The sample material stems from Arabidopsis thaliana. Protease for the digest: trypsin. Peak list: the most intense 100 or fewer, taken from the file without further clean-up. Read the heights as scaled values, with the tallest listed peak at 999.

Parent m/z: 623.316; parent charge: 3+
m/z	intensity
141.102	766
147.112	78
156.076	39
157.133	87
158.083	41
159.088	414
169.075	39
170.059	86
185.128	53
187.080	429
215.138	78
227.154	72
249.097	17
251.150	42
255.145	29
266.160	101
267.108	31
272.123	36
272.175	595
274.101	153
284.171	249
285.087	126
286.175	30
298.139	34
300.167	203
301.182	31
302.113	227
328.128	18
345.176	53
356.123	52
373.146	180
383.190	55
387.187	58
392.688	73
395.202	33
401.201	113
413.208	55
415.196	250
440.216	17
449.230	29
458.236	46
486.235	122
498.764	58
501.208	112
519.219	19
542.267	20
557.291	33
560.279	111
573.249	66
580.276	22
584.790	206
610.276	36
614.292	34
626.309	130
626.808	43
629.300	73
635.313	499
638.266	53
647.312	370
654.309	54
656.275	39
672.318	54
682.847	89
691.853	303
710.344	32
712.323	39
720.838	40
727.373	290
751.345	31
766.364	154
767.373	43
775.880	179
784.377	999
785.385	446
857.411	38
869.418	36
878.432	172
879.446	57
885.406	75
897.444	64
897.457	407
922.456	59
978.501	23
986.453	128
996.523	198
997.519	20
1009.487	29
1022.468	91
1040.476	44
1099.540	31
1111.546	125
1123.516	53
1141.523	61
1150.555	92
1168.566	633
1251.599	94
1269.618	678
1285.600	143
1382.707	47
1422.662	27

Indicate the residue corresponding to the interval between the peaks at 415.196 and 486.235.
The interval measures 71.039 and matches alanine (A), residue mass 71.037.

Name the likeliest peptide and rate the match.
LWDALTGDVLHSFEHK
Match confidence: 0.99
Other candidates: none in contention

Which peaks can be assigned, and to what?
147.112 -> y1 | 284.171 -> y2 | 413.208 -> y3 | 560.279 -> y4 | 647.312 -> y5 | 784.377 -> y6 | 392.688 -> y6^2+ | 897.457 -> y7 | 449.230 -> y7^2+ | 996.523 -> y8 | 498.764 -> y8^2+ | 1111.546 -> y9 | 1168.566 -> y10 | 584.790 -> y10^2+ | 1269.618 -> y11 | 635.313 -> y11^2+ | 1382.707 -> y12 | 691.853 -> y12^2+ | 727.373 -> y13^2+ | 300.167 -> b2 | 415.196 -> b3 | 486.235 -> b4 | 266.160 -> y2-H2O | 395.202 -> y3-H2O | 542.267 -> y4-H2O | 629.300 -> y5-H2O | 766.364 -> y6-H2O | 879.446 -> y7-H2O | 1150.555 -> y10-H2O | 1251.599 -> y11-H2O | 626.309 -> y11-H2O^2+ | 682.847 -> y12-H2O^2+ | 775.880 -> y14-H2O^2+ | 869.418 -> y15-NH3^2+ | 272.175 -> a2 | 458.236 -> a4 | 157.133 -> int(AL-CO) | 185.128 -> int(AL) | 215.138 -> int(LT) | 249.097 -> int(EH-H2O) | 251.150 -> int(LH) | 267.108 -> int(EH) | 272.123 -> int(GDV) | 274.101 -> int(TGD) | 286.175 -> int(ALT) | 302.113 -> int(WD) | 373.146 -> int(WDA) | 387.187 -> int(LTGD) | 401.201 -> int(DALT) | 501.208 -> int(HSFE) | 626.808 -> y11-H2O^2+ isotope | 767.373 -> y6-H2O isotope | 785.385 -> y6 isotope | 997.519 -> y8 isotope

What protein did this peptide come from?
Serine-threonine kinase receptor-associated protein (At1g52730, Q9SSS7), residues 87 to 102; the same sequence is also encoded elsewhere (other genes: 1).

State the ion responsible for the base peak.
That peak, m/z 784.377, is y6: the last 6 residues (HSFEHK), charge 1+.

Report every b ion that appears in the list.
b2, b3 and b4.